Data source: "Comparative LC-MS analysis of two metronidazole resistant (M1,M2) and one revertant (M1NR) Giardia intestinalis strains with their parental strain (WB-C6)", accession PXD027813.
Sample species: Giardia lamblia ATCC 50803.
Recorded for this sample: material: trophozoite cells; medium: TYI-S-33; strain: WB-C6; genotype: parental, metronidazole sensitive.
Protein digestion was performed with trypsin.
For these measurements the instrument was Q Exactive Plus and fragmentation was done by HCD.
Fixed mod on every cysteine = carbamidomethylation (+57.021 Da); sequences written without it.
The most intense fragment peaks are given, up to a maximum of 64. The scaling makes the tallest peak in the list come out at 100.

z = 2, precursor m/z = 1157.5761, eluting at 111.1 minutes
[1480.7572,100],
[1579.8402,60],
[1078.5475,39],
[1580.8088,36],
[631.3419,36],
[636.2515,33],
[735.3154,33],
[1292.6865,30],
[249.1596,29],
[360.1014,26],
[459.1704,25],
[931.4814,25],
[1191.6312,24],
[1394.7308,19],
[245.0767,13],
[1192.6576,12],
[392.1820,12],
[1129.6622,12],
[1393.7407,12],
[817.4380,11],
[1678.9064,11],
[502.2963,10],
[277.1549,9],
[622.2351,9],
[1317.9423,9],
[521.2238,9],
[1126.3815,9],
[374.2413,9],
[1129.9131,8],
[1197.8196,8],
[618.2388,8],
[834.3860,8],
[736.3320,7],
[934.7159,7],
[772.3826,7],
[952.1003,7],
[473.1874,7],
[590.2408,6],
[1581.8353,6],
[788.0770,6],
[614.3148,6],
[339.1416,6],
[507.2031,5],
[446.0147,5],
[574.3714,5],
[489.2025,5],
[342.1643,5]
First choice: YIDEDVVSTTLFNSVEQNLK 0.99
Elemental formula: C102H160N24O37
Precursor mass error: +0.0 ppm
Explained intensity: 74%
Protein match: Ankyrin repeat protein 1 (GL50803_008174, A8BQQ3)
Protein's organism: Giardia intestinalis
Explained peaks: 245.0767 int. DE; 249.1596 a2; 277.1549 b2; 360.1014 int. DED; 374.2413 y3; 392.1820 b3; 459.1704 int. DEDV; 473.1874 int. IDED; 502.2963 y4; 521.2238 b4; 614.3148 y5-NH3; 618.2388 b5-H2O; 631.3419 y5; 636.2515 b5; 735.3154 b6; 817.4380 y7; 834.3860 b7; 931.4814 y8; 1078.5475 y9; 1191.6312 y10; 1292.6865 y11; 1393.7407 y12; 1480.7572 y13; 1579.8402 y14; 1678.9064 y15